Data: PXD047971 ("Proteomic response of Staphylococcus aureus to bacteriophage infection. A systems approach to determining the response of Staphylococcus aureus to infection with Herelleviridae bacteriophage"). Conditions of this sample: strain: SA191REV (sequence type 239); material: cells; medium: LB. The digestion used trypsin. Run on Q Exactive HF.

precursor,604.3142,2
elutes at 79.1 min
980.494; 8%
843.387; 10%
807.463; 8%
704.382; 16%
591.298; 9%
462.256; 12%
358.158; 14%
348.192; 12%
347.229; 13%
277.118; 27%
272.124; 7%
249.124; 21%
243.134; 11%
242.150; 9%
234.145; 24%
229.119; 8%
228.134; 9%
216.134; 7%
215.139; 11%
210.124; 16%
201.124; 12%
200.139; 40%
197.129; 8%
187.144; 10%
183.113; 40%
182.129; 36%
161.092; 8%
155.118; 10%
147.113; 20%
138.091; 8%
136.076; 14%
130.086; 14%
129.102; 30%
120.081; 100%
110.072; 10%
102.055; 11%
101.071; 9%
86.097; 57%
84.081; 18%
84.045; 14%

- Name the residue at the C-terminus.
  Residue: lysine (K).

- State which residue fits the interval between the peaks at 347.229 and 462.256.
  Delta = 115.027; match: aspartate (D) (residue mass 115.027).

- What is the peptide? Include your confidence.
  QVFELEDLSK - secure, 99%

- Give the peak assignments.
  84.045 = immonium E-H2O; 84.081 = immonium K-NH3; 86.097 = immonium L/I; 101.071 = a1; 102.055 = immonium E; 120.081 = immonium F; 129.102 = y1-H2O; 130.086 = y1-NH3; 147.113 = y1; 183.113 = int(LS-H2O); 200.139 = a2; 201.124 = int(LS); 210.124 = b2-H2O; 215.139 = int(EL-CO); 216.134 = y2-H2O; 228.134 = b2; 229.119 = int(DL); 234.145 = y2; 243.134 = int(EL); 249.124 = int(FE-CO); 277.118 = int(FE); 347.229 = y3; 358.158 = int(LED); 462.256 = y4; 591.298 = y5; 704.382 = y6; 843.387 = b7-H2O; 980.494 = y8